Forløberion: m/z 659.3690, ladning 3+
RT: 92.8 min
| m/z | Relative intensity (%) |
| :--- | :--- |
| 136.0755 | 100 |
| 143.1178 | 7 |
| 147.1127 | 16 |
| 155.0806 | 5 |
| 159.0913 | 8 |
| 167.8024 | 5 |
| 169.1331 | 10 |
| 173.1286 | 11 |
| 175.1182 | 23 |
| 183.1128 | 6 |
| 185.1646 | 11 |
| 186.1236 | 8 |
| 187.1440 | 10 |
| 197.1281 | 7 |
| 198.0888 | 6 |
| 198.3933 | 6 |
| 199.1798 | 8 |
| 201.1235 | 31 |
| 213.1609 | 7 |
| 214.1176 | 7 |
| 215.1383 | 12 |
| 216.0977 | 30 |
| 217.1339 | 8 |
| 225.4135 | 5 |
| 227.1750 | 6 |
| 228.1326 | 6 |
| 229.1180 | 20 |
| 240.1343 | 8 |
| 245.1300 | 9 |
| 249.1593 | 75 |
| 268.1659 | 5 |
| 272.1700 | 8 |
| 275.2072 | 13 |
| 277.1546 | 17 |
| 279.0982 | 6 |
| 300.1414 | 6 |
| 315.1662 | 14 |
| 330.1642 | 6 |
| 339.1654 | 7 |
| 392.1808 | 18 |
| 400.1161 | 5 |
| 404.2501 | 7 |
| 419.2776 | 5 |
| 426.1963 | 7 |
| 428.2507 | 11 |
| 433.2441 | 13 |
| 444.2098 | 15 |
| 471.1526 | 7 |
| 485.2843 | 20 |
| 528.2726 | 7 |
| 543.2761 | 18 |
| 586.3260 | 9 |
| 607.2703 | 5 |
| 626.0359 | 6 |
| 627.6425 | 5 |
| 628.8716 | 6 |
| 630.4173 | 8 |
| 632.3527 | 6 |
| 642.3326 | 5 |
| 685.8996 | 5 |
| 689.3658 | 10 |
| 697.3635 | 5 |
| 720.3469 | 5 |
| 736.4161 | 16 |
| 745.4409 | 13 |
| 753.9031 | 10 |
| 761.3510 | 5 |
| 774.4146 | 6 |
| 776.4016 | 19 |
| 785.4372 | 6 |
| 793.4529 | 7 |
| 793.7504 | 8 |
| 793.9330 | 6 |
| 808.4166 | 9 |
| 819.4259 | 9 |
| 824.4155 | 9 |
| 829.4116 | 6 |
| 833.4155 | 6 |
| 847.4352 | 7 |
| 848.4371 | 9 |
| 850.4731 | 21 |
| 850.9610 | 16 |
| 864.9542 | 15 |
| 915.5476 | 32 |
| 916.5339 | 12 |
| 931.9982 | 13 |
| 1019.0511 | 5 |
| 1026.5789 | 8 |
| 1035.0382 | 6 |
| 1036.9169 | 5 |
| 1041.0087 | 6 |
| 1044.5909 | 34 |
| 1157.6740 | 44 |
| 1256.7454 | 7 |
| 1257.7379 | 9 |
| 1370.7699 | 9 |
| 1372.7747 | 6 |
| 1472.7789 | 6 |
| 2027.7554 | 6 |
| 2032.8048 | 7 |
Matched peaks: 147.11 y1 | 275.21 y2 | 404.25 y3 | 630.42 y5 | 745.44 y6 | 915.55 y8 | 1044.59 y9 | 1157.67 y10 | 1256.75 y11 | 628.87 y11++ | 1370.77 y12 | 685.90 y12++ | 736.42 y13++ | 850.47 y15++ | 932.00 y16++ | 277.15 b2 | 392.18 b3 | 720.35 b6 | 819.43 b7 | 1026.58 y9-H2O | 249.16 a2 | 185.16 int(VL-CO) | 186.12 int(NV-CO) | 187.14 int(IT-CO) | 197.13 int(IT-H2O) | 198.09 int(TN-H2O) | 199.18 int(LI-CO) | 201.12 int(DI-CO) | 213.16 int(VL) | 214.12 int(NV) | 215.14 int(IT) | 216.10 int(TN) | 227.18 int(LI) | 229.12 int(DI) | 279.10 int(YD) | 315.17 int(TNV) | 330.16 int(DIT) | 428.25 int(ITNV) | 444.21 int(DITN) | 136.08 imm Y | 1257.74 y11 isotope
Best match: IYDITNVLEGIDLIEKK
Probability: 99%
Modified residues: none; Chemical formula: C90H150N20O29; Calculated mass: 1975.0878 Da; Mass error: -1.3 ppm; Intensity explained: 59%; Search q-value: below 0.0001; Species: Homo sapiens; Neutral mass: 1975.085 Da; Stretches of unproven order: G10-I11

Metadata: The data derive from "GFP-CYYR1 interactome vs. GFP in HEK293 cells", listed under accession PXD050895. The material is from Homo sapiens. Peptides were generated by digestion with trypsin. Data were collected with HCD fragmentation on Q Exactive HF-X.